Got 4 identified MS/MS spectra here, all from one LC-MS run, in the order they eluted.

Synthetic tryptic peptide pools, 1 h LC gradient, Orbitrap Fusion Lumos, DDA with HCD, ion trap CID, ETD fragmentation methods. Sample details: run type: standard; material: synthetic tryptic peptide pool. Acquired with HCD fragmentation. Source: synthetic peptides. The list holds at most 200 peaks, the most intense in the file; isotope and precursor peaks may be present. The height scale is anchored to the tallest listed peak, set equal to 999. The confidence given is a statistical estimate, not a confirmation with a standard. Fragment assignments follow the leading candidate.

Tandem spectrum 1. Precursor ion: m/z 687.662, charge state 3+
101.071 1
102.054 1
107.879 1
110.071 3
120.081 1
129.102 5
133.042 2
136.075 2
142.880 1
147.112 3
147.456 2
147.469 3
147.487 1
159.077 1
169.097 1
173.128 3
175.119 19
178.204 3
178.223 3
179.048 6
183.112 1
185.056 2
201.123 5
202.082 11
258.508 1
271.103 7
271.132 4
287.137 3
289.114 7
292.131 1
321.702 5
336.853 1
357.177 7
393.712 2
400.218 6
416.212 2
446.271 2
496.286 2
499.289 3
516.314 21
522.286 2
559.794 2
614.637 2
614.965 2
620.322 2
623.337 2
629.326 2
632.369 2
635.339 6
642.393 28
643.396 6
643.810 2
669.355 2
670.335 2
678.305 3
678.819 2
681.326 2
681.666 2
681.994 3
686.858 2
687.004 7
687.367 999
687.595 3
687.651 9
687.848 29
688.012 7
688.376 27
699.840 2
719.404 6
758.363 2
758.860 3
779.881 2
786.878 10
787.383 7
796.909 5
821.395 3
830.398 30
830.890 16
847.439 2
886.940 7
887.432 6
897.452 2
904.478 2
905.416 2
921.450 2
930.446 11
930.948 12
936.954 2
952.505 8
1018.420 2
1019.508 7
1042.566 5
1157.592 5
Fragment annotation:
  830.398 y15^2+
  642.393 y5
  830.890 y15^2+ iso1
  930.948 y17^2+ iso1
  930.446 y17^2+
  202.082 b2
  786.878 y14^2+
  289.114 b3
  886.940 y16^2+
  271.103 b3-H2O
  787.383 y14^2+ iso1
  887.432 y16^2+ iso1
  643.396 y5 iso1
  201.123 int(SL)
  1157.592 y10
  321.702 y5^2+
  129.102 y1-H2O
  1042.566 y9
  147.112 y1
  173.128 int(SL-CO)
  758.860 y13^2+ iso1
  821.395 y15-H2O^2+
  287.137 int(GTQ)
  758.363 y13^2+
  185.056 b2-NH3
  921.450 y17-H2O^2+
  496.286 int(PRLE)
  643.810 y11^2+
  159.077 int(GT)
  102.054 imm(E)
  101.071 imm(Q)
  183.112 int(SL-H2O)
Plausible peptides: {"SNSLSGTQEDGLDDPRLEK": "99%"}

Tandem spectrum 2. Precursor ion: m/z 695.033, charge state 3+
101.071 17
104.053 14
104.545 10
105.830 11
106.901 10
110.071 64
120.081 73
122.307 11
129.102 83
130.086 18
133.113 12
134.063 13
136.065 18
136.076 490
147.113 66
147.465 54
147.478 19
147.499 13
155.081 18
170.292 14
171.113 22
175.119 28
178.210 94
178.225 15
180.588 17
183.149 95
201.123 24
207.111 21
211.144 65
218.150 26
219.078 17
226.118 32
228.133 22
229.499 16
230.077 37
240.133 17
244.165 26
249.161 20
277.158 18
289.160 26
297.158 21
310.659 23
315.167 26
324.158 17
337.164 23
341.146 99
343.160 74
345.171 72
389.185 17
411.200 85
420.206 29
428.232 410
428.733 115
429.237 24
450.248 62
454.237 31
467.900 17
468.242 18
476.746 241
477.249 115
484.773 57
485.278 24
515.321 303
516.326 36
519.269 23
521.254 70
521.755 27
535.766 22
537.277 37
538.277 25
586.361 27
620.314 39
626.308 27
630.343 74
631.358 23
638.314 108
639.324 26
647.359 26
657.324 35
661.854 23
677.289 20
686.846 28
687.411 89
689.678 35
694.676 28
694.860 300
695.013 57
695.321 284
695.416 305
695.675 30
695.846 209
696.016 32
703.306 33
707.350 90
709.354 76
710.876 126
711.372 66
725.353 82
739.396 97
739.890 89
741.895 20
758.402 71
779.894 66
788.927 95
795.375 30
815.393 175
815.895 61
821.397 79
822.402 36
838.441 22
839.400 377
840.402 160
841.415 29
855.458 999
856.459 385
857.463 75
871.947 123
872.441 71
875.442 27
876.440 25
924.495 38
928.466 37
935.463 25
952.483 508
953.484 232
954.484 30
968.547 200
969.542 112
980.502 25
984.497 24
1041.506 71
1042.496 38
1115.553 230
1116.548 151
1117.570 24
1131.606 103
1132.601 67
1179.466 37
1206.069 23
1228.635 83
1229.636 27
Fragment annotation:
  855.458 y8
  952.483 b9
  136.076 imm(Y)
  428.232 y8^2+
  856.459 y8 iso1
  839.400 b8
  515.321 y5
  476.746 b9^2+
  953.484 b9 iso1
  1115.553 b10
  968.547 y9
  840.402 b8 iso1
  1116.548 b10 iso1
  428.733 y8^2+ iso1
  477.249 b9^2+ iso1
  969.542 y9 iso1
  638.314 b6
  1131.606 y10
  341.146 int(PQD)
  183.149 int(LP-CO)
  707.350 b7-H2O
  411.200 b8-H2O^2+
  1228.635 b11
  129.102 y1-H2O
  725.353 b7
  821.397 b8-H2O
  857.463 y8 iso2
  630.343 y6
  758.402 y7
  1132.601 y10 iso1
  147.113 y1
  211.144 int(LP)
  110.071 imm(H)
  450.248 b4
  484.773 y9^2+
  620.314 b6-H2O
  924.495 a9
  537.277 b5
  822.402 b8-H2O iso1
  516.326 y5 iso1
  226.118 int(PQ)
  454.237 int(LPQD)
  954.484 b9 iso2
  841.415 b8 iso2
  420.206 b8^2+
  875.442 b16-NH3^2+
  1229.636 b11 iso1
  639.324 b6 iso1
  315.167 int(SNL)
  218.150 y2
  538.277 b5 iso1
  935.463 b9-NH3
  1117.570 b10 iso2
  201.123 y2-NH3
  429.237 y8^2+ iso2
  485.278 y9^2+ iso1
  310.659 b6-H2O^2+
  519.269 b5-H2O
  337.164 b3
  171.113 int(VA)
  228.133 int(NL)
  838.441 y8-NH3
  297.158 int(SNL-H2O)
  249.161 y5-H2O^2+
  277.158 int(LY)
  468.242 b9-NH3^2+
  130.086 y1-NH3
  101.071 imm(Q)
Plausible peptides: {"HAQISTSNLYLPQDPTVAK": "99%"}

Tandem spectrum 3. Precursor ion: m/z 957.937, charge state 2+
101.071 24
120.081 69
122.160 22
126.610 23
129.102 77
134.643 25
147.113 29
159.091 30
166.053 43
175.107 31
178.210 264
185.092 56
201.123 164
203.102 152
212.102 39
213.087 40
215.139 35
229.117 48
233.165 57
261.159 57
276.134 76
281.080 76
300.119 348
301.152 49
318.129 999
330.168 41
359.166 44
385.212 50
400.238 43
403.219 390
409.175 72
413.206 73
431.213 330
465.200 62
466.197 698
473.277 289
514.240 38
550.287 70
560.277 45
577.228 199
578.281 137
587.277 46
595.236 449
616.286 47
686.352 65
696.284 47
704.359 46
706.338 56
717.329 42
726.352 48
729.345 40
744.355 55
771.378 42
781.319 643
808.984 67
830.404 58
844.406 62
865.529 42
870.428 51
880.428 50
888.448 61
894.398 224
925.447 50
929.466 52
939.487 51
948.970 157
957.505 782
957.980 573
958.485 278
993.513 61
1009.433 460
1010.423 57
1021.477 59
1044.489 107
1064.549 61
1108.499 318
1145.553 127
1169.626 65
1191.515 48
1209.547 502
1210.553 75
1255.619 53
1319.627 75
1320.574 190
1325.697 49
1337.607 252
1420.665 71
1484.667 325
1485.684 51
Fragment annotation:
  318.129 b3
  466.197 y4
  781.319 y6
  1209.547 y10
  1009.433 y8
  595.236 y5
  403.219 a4
  300.119 b3-H2O
  431.213 b4
  1484.667 y12
  1108.499 y9
  1337.607 y11
  894.398 y7
  577.228 y5-H2O
  1320.574 y11-NH3
  201.123 int(TV)
  203.102 b2
  578.281 b5
  1145.553 y10-CH4SO
  1044.489 y9-CH4SO
  281.080 y2
  276.134 int(FQ)
  1210.553 y10 iso1
  413.206 b4-H2O
  409.175 y3
  1420.665 y12-CH4SO
  550.287 a5
  120.081 imm(F)
  888.448 b8-H2O
  1021.477 b9
  830.404 y7-CH4SO
  233.165 int(IF-CO)
  1010.423 y8 iso1
  261.159 int(IF)
  185.092 b2-H2O
  706.338 b6
  1485.684 y12 iso1
  301.152 int(GKD)
  229.117 int(DI)
  560.277 b5-H2O
  166.053 y1
  717.329 y6-CH4SO
  330.168 int(TDI)
  175.107 a2
  159.091 imm(W)
  101.071 imm(Q)
Plausible peptides: {"TTDIFQTVDLWEGKDM(+15.99)": "90%"}

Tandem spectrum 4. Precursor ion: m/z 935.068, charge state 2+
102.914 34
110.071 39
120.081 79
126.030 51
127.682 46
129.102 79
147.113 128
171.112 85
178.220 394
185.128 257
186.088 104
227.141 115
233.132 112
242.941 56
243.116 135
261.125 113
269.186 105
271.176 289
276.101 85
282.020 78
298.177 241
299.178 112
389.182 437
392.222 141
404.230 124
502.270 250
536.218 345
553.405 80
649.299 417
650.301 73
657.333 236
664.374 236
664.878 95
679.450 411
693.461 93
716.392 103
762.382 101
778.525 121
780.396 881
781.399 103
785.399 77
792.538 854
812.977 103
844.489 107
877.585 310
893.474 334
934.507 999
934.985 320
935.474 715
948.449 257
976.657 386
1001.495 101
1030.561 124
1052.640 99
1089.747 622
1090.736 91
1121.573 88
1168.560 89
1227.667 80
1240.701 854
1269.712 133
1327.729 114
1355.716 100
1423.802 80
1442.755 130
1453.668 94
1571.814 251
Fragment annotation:
  780.396 y6
  1089.747 b11
  389.182 int(PYQ)
  649.299 int(PYQM(+15.99)L)
  976.657 b10
  536.218 int(PYQM(+15.99))
  893.474 y7
  877.585 b9
  271.176 int(AAK)
  185.128 b2
  502.270 y4-H2O
  392.222 y3
  778.525 b8
  812.977 b15^2+
  781.399 y6 iso1
  716.392 y6-CH4SO
  1090.736 b11 iso1
  650.301 int(PYQM(+15.99)L) iso1
Plausible peptides: {"LAIPAAKLVVLPYQM(+15.99)LL": "90%"}